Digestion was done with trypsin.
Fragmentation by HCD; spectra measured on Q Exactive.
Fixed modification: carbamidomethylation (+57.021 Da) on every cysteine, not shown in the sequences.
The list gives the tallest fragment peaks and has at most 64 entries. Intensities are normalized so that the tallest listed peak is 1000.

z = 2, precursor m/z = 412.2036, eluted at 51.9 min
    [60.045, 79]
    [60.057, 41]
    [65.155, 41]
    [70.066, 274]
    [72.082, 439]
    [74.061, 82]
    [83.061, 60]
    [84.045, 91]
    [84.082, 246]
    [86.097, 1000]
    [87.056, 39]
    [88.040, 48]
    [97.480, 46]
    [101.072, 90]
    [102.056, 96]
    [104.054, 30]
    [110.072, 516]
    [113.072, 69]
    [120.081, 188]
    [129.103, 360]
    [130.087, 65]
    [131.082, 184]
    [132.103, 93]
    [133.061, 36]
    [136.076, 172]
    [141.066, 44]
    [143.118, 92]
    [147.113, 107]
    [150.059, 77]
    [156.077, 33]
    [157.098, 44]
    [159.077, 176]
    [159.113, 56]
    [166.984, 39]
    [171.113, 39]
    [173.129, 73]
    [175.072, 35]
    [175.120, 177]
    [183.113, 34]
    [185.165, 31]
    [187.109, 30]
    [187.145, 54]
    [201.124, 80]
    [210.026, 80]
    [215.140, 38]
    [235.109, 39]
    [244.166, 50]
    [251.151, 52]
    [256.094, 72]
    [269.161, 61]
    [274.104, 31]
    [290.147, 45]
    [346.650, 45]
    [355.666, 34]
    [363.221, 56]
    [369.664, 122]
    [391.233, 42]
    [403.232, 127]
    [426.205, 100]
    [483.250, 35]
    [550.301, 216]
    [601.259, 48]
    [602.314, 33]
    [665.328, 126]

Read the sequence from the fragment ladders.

The precursor at m/z 412.2036, charge 2+, has a neutral mass of 822.393 Da.

y series | from C-terminus | start H2O + H+ (19.018):
y1 175.120: +156.102 = R
y2 290.147: +115.027 = D
y3 403.232: +113.085 = L/I
y4 550.301: +147.069 = F
y5 665.328: +115.027 = D
From the final y ion to the whole peptide (MH+): 158.07 = a gap (could be A + S, or G + T, in either order)

b ladder (N-terminus first), start = proton (1.007):
b2 159.077: +158.070 = a gap (could be A + S, or G + T, in either order)
b3 274.104: +115.027 = D

These steps get as far as [158.070 Da]DFLDR, leaving the gaps open. L stands for leucine or isoleucine, which have the same mass.

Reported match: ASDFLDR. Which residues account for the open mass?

158.070 = AS (calculated 158.069)
Peptide mass: 822.387 Da (calculated).

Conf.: confident
Peak identities: 86.097 -> Imm-L/I | 550.301 -> y(4) | 120.081 -> Imm-F | 131.082 -> a(2) | 175.120 -> y(1) | 159.077 -> b(2) | 403.232 -> y(3) | 665.328 -> y(5) | 60.045 -> Imm-S | 256.094 -> b(3)-H2O | 88.040 -> Imm-D | 290.147 -> y(2) | 141.066 -> b(2)-H2O | 274.104 -> b(3)